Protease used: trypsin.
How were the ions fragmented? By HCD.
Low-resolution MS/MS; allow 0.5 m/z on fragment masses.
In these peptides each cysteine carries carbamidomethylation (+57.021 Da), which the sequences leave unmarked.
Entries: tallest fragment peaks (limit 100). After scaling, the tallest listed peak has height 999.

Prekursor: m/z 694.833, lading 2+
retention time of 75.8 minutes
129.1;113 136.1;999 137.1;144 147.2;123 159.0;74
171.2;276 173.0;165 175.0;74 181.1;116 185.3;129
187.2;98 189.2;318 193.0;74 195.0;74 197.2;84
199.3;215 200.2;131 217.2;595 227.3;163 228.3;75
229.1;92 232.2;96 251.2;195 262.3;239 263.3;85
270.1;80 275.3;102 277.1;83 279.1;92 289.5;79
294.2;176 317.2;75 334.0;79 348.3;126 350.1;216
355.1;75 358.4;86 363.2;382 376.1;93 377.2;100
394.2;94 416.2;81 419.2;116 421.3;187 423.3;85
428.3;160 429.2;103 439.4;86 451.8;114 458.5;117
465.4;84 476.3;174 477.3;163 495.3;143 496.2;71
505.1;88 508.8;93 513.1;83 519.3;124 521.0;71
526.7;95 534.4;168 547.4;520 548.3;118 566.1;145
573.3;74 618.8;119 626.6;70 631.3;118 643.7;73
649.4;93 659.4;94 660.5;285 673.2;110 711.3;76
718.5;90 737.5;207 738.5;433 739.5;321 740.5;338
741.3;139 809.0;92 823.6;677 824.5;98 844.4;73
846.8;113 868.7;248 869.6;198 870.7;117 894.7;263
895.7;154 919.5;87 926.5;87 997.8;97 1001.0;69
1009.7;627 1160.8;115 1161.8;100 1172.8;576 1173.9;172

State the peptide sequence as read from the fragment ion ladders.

Precursor m/z 694.833 at 2+ works out to 1387.651 Da neutral mass.

Beginning at water plus a proton (19.018), read the y ions from the C-terminus:
y1 147.2: +128.2 = K/Q
y2 262.3: +115.1 = D
y3 363.2: +100.9 = T
y4 476.3: +113.1 = L/I
y5 547.4: +71.1 = A
y6 660.5: +113.1 = L/I
y7 823.6: +163.1 = Y
y8 894.7: +71.1 = A
y9 1009.7: +115.0 = D
y10 1172.8: +163.1 = Y
Taking the last y ion from MH+ leaves 215.9 = a gap (could be D + T, or E + S, in either order)

b series read N-terminus first; origin at a proton (1.007):
b2 217.2: +216.2 = a gap (could be D + T, or E + S, in either order)
b4 495.3: +278.1 = a gap (could be D + Y, or F + M, or M + M(+15.99), in either order)
b5 566.1: +70.8 = A

What the steps support is <gap 216.2>YDAYLALTD(K/Q); they leave the rest open. L = Leu or Ile.

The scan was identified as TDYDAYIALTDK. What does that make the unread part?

The gap of 216.2 is TD, calculated 216.075.
Its calculated mass is 1387.651 Da, and the precursor gives 1387.651.

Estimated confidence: 99%
Peak assignments:
136.1  Imm-Y
147.2  y1
189.2  a2
199.3  b2-H2O
217.2  b2
262.3  y2
363.2  y3
476.3  y4
495.3  b4
547.4  y5
566.1  b5
660.5  y6
711.3  b6-H2O
823.6  y7
894.7  y8
895.7  y8 M+1
1009.7  y9
1172.8  y10
1173.9  y10 M+1